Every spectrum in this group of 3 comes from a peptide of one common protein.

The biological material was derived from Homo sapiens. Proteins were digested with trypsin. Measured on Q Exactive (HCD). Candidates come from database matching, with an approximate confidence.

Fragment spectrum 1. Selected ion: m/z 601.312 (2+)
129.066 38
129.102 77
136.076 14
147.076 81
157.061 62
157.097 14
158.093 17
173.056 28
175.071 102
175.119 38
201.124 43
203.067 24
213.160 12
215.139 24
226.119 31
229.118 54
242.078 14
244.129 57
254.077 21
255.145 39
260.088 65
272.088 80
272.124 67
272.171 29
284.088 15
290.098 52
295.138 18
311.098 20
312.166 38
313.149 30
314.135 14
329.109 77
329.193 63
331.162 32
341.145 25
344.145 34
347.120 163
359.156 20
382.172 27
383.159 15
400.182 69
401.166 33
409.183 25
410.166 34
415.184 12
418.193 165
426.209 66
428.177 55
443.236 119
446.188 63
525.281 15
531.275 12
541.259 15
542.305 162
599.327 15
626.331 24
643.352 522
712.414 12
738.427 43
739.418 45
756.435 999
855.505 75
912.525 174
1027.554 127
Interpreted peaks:
- y1, 175.119
- y2, 272.171
- y3, 329.193
- y4, 443.236
- y5, 542.305
- y6, 643.352
- y7, 756.435
- y8, 855.505
- y9, 912.525
- y10, 1027.554
- b2, 175.071
- b3, 290.098
- b4, 347.120
- b5, 446.188
- y1-17, 158.093
- y2-17, 255.145
- y3-17, 312.166
- y4-17, 426.209
- y5-17, 525.281
- y6-17, 626.331
- y7-18, 738.427
- b2-18, 157.061
- b3-18, 272.088
- b4-18, 329.109
- b5-18, 428.177
- b6-18, 541.259
- a2, 147.076
- a5, 418.193
- GV-28 internal, 129.102
- GV internal, 157.097
- DG internal, 173.056
- TV internal, 201.124
- SD internal, 203.067
- VL internal, 213.160
- LT internal, 215.139
- SDG-18 internal, 242.078
- SDG internal, 260.088
- DGV internal, 272.124
- SDGV internal, 359.156
ID: SSDGVLTVNGPR, 99%

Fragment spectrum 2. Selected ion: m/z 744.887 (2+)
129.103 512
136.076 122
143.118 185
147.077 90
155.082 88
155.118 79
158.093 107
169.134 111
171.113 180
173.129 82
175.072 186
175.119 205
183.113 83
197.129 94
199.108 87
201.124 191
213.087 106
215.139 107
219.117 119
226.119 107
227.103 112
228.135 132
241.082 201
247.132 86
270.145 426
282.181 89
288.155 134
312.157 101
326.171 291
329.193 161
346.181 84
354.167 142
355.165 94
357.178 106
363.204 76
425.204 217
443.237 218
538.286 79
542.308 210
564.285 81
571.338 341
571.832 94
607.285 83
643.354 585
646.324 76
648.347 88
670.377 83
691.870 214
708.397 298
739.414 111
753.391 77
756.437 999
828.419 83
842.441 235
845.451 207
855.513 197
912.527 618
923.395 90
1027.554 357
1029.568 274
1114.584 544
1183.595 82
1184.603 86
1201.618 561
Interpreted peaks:
- y1, 175.119
- y3, 329.193
- y4, 443.237
- y5, 542.308
- y6, 643.354
- y7, 756.437
- y8, 855.513
- y9, 912.527
- y10, 1027.554
- y11, 1114.584
- y12, 1201.618
- b2, 175.072
- b3, 288.155
- y1-17, 158.093
- y7-17, 739.414
- y12-17, 1184.603
- b3-18, 270.145
- b4-18, 357.178
- a2, 147.077
- GP internal, 155.082
- SL-28 internal, 173.129
- SL-18 internal, 183.113
- LT-18 internal, 197.129
- SL internal, 201.124
- LT internal, 215.139
ID: SSLSSDGVLTVNGPR, 99%

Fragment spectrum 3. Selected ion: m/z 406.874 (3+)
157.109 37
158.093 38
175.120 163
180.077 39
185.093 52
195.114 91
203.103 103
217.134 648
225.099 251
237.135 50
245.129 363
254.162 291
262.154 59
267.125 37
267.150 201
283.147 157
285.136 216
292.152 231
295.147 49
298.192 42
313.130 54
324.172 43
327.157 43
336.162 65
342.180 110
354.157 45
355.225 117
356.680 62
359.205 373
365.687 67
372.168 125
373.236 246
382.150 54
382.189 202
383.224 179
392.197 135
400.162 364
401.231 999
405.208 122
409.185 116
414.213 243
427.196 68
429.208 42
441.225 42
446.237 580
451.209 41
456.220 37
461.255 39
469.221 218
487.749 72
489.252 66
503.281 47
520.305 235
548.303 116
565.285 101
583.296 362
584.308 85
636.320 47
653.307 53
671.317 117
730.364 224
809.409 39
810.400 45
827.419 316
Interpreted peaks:
- y1, 175.120
- y2, 262.154
- y3, 359.205
- y4, 446.237
- y5, 583.296
- y5^2, 292.152
- y6, 730.364
- y6^2, 365.687
- y7, 827.419
- y7^2, 414.213
- y8^2, 487.749
- b2, 245.129
- b3, 392.197
- b4, 489.252
- b5, 636.320
- y1-18, 157.109
- y1-17, 158.093
- y3-17, 342.180
- y4-17, 429.208
- y5-18, 565.285
- y5-18^2, 283.147
- y6-18^2, 356.680
- y7-18, 809.409
- y7-18^2, 405.208
- a2, 217.134
- a4, 461.255
- SP internal, 185.093
- HS internal, 225.099
- FF-28 internal, 267.150
- FH internal, 285.136
- FF internal, 295.147
- FHS-18 internal, 354.157
- FHS internal, 372.168
- PFH internal, 382.189
- HSPS internal, 409.185
- PFHS internal, 469.221
- PFHSPS internal, 653.307
ID: PFFPFHSPSR, 99%

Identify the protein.
Alpha-crystallin B chain (CRYAB, P02511).

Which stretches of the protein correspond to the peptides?
PFFPFHSPSR (13-22), SSLSSDGVLTVNGPR (135-149), SSDGVLTVNGPR (138-149).

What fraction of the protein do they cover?
14% coverage, from 25 of 175 residues.